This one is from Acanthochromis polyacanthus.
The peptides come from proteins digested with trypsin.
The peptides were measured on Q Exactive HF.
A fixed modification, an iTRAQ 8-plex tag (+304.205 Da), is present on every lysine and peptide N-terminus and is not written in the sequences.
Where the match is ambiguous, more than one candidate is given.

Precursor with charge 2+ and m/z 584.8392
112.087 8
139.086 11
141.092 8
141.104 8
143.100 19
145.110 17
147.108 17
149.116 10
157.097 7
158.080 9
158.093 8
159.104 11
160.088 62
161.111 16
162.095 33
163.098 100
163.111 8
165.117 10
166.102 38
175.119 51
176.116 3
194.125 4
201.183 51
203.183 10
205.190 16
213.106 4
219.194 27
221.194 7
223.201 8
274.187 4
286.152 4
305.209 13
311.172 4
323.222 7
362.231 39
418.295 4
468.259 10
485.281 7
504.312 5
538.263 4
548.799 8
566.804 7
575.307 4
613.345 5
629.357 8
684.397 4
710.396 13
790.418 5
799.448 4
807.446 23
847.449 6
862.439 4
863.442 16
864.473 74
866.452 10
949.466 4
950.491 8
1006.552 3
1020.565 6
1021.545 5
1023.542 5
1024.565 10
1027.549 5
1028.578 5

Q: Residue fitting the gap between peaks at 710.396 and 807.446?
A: The spacing comes out at 97.050. That corresponds to proline (P), residue mass 97.053.

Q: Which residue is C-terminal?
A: R = arginine.

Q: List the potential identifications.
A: GPPGAPGGVR (confident)

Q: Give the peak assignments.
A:
m/z 175.119: y1 +R
m/z 274.187: y2 +V
m/z 485.281: y5 +PGG
m/z 613.345: y7 +GA
m/z 710.396: y8 +P
m/z 807.446: y9 +P
m/z 362.231: b1 +G
m/z 684.397: b5
m/z 158.093: y1-17
m/z 468.259: y5-17
m/z 790.418: y9-17
m/z 112.087: immonium R-17
m/z 305.209: cleaved tag

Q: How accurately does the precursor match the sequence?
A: Calculated m/z: 584.8406; error: -2.4 ppm.

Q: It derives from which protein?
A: Contactin 1 (A0A3Q1GSJ0), residues 603 to 612.

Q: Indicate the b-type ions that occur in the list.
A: b1 and b5.